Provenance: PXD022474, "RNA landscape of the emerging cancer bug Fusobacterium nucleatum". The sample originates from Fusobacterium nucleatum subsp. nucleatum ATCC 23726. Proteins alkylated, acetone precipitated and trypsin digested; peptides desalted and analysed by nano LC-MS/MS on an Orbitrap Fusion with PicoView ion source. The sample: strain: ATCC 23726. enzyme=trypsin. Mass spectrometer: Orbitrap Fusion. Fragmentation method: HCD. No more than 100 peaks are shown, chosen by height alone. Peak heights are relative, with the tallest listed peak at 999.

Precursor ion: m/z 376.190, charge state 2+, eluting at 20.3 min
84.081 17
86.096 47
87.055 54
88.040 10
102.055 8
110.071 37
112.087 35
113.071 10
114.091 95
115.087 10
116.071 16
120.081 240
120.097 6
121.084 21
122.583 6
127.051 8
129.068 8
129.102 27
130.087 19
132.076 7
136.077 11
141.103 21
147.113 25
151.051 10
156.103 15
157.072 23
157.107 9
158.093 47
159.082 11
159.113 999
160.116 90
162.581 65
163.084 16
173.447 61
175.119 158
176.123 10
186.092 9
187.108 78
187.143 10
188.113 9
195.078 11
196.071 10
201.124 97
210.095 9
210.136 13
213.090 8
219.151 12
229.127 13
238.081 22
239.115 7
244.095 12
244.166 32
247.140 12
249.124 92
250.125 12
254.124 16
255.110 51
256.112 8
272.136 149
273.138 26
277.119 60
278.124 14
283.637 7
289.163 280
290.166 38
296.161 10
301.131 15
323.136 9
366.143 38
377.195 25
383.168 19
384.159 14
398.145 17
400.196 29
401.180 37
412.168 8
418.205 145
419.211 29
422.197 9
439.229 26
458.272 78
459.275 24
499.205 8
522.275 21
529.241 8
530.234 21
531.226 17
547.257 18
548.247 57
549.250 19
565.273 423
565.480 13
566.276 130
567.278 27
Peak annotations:
175.119	y1
565.273	y5
187.108	b2
157.107	y1-H2O
158.093	y1-NH3
547.257	y5-H2O
548.247	y5-NH3
159.113	a2
244.095	GDA internal
88.040	immonium D
112.087	immonium R-NH3
120.081	immonium F
121.084	immonium F 13C
160.116	a2 13C
176.123	y1 13C
188.113	b2 13C
549.250	y5-NH3 13C
566.276	y5 13C
567.278	y5 13C2
Peptide: SVGDAFR 25%
Measured neutral mass: 750.365 Da